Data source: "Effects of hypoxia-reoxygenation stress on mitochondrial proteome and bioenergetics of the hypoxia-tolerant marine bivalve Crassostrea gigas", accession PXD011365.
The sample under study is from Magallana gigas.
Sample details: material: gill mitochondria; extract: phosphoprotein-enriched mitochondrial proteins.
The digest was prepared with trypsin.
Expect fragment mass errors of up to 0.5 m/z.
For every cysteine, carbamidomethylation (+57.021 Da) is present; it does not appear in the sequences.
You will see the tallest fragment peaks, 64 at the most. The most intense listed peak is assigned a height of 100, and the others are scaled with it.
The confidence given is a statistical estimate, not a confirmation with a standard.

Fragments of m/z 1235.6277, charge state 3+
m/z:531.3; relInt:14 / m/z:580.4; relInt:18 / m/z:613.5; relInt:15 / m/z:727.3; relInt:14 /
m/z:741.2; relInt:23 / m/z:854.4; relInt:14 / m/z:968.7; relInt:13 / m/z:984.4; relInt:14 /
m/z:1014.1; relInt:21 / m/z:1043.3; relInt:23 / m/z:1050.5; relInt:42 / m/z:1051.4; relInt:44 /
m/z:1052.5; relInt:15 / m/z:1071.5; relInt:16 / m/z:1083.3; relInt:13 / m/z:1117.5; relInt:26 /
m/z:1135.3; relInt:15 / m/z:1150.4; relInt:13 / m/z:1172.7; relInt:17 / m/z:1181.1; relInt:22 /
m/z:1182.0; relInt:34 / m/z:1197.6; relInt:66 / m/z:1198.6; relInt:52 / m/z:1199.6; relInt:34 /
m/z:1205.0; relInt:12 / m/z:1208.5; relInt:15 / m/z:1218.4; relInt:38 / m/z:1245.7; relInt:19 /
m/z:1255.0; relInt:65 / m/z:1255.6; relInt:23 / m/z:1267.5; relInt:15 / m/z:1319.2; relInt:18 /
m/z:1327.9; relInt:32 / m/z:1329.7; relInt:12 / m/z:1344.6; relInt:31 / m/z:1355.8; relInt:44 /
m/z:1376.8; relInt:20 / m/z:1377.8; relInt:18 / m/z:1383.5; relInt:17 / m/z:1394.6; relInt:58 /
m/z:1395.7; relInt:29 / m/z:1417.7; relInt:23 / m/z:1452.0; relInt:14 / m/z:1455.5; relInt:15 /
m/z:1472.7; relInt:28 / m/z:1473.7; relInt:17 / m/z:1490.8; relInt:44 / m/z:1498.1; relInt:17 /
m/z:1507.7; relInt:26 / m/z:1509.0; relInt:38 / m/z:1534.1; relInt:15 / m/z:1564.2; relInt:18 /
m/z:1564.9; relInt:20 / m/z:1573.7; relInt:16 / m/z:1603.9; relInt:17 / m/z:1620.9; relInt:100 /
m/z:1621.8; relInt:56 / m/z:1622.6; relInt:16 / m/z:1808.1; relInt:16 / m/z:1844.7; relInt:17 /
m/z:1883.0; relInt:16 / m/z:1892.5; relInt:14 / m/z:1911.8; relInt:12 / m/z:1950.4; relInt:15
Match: VADPYSEDDTSTILLPVFVAVGAFFPLLFCLCK
Assignment confidence: 90%
Monoisotopic mass: 3703.8558 Da
Error: +1.5 ppm
Explained intensity: 47%
Cleavages seen: 10 of 32
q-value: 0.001
Observed mass: 3703.861 Da
Order not shown by the fragments: V1-I13, P16-V21, G22-A23, C30-K33
Labelled peaks:
b15	1620.9
y9	1197.6
b24^2	1255.0
b13	1394.6
b15 M+1	1621.8
y9 M+1	1198.6
y8	1050.5
b25^2	1327.9
y10	1344.6
b13 M+1	1395.7
y12	1472.7
b14	1507.7
b21^2	1117.5
y18^2	1043.3
b23^2	1181.1
b26^2	1376.8
b24-H2O^2	1245.7
b25-H2O^2	1319.2
y4	580.4
y12 M+1	1473.7
y5	727.3